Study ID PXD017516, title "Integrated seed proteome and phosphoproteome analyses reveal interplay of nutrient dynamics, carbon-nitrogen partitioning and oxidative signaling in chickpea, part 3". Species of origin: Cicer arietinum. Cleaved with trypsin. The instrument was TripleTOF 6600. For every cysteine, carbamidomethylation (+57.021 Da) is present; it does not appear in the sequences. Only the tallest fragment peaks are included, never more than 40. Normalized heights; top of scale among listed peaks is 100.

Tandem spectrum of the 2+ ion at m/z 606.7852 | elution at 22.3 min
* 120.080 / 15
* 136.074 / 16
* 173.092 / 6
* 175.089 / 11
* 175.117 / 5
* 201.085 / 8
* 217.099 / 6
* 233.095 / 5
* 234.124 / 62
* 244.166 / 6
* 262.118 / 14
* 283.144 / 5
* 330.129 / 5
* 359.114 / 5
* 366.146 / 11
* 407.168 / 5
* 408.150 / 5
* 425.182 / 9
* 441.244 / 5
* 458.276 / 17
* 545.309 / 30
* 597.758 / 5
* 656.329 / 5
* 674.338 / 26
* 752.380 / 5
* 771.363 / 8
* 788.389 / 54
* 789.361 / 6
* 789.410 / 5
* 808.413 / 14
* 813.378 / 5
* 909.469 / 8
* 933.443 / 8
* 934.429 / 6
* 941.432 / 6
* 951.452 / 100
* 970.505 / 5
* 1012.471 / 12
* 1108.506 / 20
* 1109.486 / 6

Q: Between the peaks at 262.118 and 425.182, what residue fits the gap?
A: It works out to 163.064, which fits tyrosine (Y) (residue mass 163.063).

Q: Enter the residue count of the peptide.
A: Peptide length = 10 residues.

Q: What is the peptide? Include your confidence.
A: NFYNESPSVR, 99%

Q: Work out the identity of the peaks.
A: 951.45 is y8, 234.12 is a2, 788.39 is y7, 545.31 is y5, 674.34 is y6, 458.28 is y4, 136.07 is immonium Y, 120.08 is immonium F, 262.12 is b2, 425.18 is b3, 933.44 is y8-H2O, 771.36 is y7-NH3, 934.43 is y8-NH3, 175.12 is y1, 407.17 is b3-H2O, 408.15 is b3-NH3, 441.24 is y4-NH3, 656.33 is y6-H2O